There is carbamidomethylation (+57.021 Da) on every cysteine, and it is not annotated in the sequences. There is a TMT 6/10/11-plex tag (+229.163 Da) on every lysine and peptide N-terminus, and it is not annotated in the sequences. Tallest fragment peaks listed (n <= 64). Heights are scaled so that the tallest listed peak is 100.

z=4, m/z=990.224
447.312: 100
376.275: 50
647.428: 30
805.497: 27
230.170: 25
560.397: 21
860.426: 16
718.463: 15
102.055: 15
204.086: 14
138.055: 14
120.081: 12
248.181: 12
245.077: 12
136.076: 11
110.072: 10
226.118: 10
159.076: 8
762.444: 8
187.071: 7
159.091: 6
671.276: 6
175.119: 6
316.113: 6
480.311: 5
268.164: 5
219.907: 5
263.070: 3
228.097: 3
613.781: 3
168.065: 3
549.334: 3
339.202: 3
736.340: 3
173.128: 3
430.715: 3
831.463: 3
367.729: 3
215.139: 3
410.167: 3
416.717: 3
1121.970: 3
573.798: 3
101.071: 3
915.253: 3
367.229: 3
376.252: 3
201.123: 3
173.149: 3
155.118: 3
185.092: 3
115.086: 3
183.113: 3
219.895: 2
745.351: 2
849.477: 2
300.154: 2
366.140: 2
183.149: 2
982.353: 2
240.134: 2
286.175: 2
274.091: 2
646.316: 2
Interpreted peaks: 376.275 (y1) | 447.312 (y2) | 560.397 (y3) | 647.428 (y4) | 718.463 (y5) | 805.497 (y6) | 367.229 (b1) | 480.311 (b2) | 860.426 (b5) | 430.715 (b5^2+) | 549.334 (b3-H3PO4) | 762.444 (b5-H3PO4) | 849.477 (b6-H3PO4) | 671.276 (b10-H2O^2+) | 745.351 (b12-H3PO4^2+) | 1121.970 (b18-H3PO4^2+) | 159.076 (int. TG) | 173.128 (int. SI-CO) | 183.113 (int. SI-H2O) | 187.071 (int. AD) | 201.123 (int. SI) | 215.139 (int. TL) | 226.118 (int. PQ) | 245.077 (int. DE) | 263.070 (int. DM(ox)) | 268.164 (int. LAT-H2O) | 286.175 (int. LAT) | 300.154 (int. LAD) | 316.113 (int. ADE) | 339.202 (int. PQL) | 101.071 (immonium Q) | 102.055 (immonium E) | 110.072 (immonium H) | 230.170 (whole tag)
Possible peptides:
#1 HLS(ph)NVSS(ph)TGSIDM(ox)VDS(ph)PQLATLADEVSASLAK, 25%
#2 HLS(ph)NVSSTGS(ph)IDM(ox)VDS(ph)PQLATLADEVSASLAK, 15%
#3 HLS(ph)NVSS(ph)TGS(ph)IDM(ox)VDSPQLATLADEVSASLAK, 15%
#4 HLS(ph)NVSST(ph)GSIDM(ox)VDS(ph)PQLATLADEVSASLAK, 10%
These differ only in where the modification sits.

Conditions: The sample under study is from Mus musculus. Peptides were generated by digestion with trypsin. The data were collected using HCD fragmentation.